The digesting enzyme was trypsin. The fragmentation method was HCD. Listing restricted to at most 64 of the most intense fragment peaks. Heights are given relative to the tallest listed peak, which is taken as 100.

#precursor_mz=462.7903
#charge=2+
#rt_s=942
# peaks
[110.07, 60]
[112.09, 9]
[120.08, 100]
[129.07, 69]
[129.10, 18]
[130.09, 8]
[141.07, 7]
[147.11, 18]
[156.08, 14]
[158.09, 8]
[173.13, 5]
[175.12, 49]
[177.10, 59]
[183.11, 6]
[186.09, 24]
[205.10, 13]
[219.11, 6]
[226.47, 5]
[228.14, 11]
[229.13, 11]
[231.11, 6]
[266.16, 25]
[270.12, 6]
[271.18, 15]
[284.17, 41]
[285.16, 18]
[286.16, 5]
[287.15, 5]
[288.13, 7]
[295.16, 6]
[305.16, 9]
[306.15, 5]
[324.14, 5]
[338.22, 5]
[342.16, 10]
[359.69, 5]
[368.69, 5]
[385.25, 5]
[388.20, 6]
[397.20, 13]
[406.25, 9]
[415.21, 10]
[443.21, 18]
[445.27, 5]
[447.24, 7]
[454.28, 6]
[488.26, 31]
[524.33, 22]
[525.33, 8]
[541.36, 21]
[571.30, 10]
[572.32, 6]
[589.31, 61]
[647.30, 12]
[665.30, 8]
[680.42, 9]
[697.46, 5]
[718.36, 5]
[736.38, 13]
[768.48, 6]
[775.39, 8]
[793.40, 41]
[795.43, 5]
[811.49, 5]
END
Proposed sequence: LNGVPLRR
Confidence: toss-up, 55%
Other possibilities: INGVPLRR, long shot, 25%; INGVPIRR, long shot, 10%
Mass alone cannot separate the I and L versions.
Ion assignments, taking the likeliest candidate:
mz,ion
112.09,immonium R-NH3
158.09,y1-NH3
175.12,y1
228.14,b2
271.18,y4++
285.16,b3
406.25,y7++
454.28,prec-NH3++
524.33,y4-NH3
541.36,y4
680.42,y6-NH3
697.46,y6
811.49,y7